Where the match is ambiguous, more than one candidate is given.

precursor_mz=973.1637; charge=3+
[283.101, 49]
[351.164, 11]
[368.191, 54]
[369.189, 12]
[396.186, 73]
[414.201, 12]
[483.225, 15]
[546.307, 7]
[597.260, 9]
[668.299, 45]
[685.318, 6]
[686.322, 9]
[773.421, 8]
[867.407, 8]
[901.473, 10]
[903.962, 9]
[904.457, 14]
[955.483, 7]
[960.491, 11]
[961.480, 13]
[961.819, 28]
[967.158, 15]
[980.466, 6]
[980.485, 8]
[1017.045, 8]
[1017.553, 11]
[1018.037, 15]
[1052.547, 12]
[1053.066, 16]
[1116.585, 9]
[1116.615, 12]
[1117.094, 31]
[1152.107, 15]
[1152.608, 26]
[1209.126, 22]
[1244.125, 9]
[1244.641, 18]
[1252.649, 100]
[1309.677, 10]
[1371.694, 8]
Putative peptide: (+57.02)-ENISNAQALLEYHLSYLQEVEQLR
Estimated confidence: 35%
Also possible: anything else [65%]
Observed mass: 2916.469 Da
Explained peaks: 773.421 [y_6+]; 901.473 [y_7+]; 903.962 [y_14++]; 960.491 [y_15++]; 1017.045 [y_16++]; 1052.547 [y_17++]; 1116.585 [y_18++]; 1152.107 [y_19++]; 1209.126 [y_20++]; 1252.649 [y_21++]; 414.201 [b_3+]; 686.322 [b_6+]; 1244.125 [y_21-NH3++]; 283.101 [b_2-H2O+]; 396.186 [b_3-H2O+]; 483.225 [b_4-H2O+]; 597.260 [b_5-H2O+]; 668.299 [b_6-H2O+]; 867.407 [b_8-H2O+]; 980.485 [b_9-H2O+]; 967.158 [prec-H2O+++]; 904.457 [y_14++ isotope]; 1017.553 [y_16++ isotope]; 1152.608 [y_19++ isotope]

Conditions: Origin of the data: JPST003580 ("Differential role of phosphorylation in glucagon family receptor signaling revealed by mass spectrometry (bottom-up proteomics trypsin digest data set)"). Sampled organism(s): Homo sapiens. Experimental condition: strain: FreeStyle 293-F; material: cells; treatment: biotinylated GCGR antagonist; dose: 1 µM; time: 10 min. The proteins were cleaved with trypsin.